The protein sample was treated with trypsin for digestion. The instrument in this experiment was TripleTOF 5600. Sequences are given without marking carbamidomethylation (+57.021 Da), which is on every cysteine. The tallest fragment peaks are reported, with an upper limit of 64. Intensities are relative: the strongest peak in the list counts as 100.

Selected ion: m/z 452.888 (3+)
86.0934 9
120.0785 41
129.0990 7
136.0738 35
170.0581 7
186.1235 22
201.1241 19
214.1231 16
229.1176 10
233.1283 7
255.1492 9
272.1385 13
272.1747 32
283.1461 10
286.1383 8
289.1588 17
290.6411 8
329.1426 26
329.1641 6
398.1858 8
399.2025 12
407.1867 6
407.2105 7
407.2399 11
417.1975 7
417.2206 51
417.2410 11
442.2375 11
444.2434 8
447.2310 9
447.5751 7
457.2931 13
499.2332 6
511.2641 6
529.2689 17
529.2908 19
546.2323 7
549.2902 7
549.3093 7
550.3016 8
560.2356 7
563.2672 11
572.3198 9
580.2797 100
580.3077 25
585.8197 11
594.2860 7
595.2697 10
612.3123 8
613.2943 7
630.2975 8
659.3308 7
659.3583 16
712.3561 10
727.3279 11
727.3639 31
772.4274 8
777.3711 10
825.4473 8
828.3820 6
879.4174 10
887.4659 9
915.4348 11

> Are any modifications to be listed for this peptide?
None to report.

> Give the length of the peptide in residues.
The peptide has 11 residues.

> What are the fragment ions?
y2 +NR 289.1588, y3 +Q 417.2206, y4 +Y 580.2797, y4 2+ 290.6411, y5 +F 727.3639, y6 +T 828.3820, y7 +S 915.4348, b3 +NVD 329.1426, b4 +L 442.2375, b5 +S 529.2689, b6 +T 630.2975, b7 +F 777.3711, y2-NH3 272.1385, y4-NH3 563.2672, b6-NH3 613.2943, a2 186.1235, internal LS 201.1241, internal DL 229.1176, internal DLST 417.1975, L/I immonium 86.0934, F immonium 120.0785, Y immonium 136.0738

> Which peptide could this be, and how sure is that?
  NVDLSTFYQNR	99%

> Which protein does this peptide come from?
Mitochondrial import receptor subunit TOM70 (TOMM70, O94826), residues 149 to 159.

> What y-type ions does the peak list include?
y2, y3, y4, y5, y6 and y7.